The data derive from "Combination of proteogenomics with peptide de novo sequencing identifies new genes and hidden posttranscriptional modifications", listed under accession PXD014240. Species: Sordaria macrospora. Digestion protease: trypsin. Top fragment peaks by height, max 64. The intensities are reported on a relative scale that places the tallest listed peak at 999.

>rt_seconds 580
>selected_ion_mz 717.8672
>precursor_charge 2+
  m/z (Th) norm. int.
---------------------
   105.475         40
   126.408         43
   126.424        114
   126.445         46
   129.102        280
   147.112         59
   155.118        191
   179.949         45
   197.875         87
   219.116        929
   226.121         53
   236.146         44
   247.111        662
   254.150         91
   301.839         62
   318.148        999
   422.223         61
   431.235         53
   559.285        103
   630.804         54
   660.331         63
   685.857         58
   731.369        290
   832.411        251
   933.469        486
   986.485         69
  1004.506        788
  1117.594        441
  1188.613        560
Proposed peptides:
- M[Oxidation]VALATTATHSSTK (confidence 0.99)
PTMs: oxidation on M1
Formula: C59H103N17O22S
Theoretical neutral mass: 1433.7184 Da
Intensity explained: 88%
Cleavages seen: 10 of 13
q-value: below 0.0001
Protein match: Aromatic-L-amino-acid decarboxylase (SMACR_00940, A0A8S8ZWU6)
Residues the ladder does not order: M1-V2, S11-T13
Annotation: 129.102 y1-H2O; 147.112 y1; 219.116 a2; 247.111 b2; 254.150 b3-CH4SO; 318.148 b3; 422.223 y4; 431.235 b4; 559.285 y5; 660.331 y6; 731.369 y7; 832.411 y8; 933.469 y9; 986.485 y10-H2O; 1004.506 y10; 1117.594 y11; 1188.613 y12